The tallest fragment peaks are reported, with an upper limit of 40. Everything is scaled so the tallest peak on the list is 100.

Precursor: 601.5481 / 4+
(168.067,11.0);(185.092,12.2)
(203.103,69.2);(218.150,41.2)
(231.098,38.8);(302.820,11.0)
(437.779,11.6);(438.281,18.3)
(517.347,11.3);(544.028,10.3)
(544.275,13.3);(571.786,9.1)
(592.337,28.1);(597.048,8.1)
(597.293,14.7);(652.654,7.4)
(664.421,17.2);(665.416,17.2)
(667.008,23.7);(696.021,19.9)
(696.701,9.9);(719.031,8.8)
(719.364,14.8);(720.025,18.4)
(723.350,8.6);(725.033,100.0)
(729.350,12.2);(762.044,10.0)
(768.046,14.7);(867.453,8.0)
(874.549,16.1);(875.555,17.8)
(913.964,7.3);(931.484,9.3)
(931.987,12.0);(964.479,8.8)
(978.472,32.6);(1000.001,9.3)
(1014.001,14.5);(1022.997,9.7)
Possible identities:
#1 TESSHEQWLFRRLQEEEAK 90%
PTMs: none
Molecular formula: C104H159N31O35
Monoisotopic mass: 2402.1615 Da
Precursor mass error: +0.8 ppm
Explained intensity: 54%
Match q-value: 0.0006
Protein: Filamin A-interacting protein 1-like (Filip1l, Q6P6L0)
Location: 691-709
Species: Mus musculus
Precursor neutral mass: 2402.163 Da
Order not shown by the fragments: E6-E15, A18-K19
Assignments:
ion	m/z
a2	203.10
y2	218.15
b2	231.10
y17++++	544.03
y17++++ isotope	544.28
precursor-H2O++++	597.05
precursor-NH3++++	597.29
y15+++	667.01
y16+++	696.02
y17+++	725.03
b17+++	729.35
y18+++	768.05
y14++	931.48
y14++ isotope	931.99
b15++	964.48

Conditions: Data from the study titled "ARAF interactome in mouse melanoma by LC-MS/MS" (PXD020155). Sample from Mus musculus. Sample details: strain: NRAS-mutated mouse melanoma cells; material: cultured melanoma cells; medium: HAM F-12 with 10% fetal bovine serum; extract: anti-ARAF immunoprecipitation, on-bead tryptic digest. Proteins were cut into peptides with trypsin. Instrument: Q Exactive HF-X, HCD.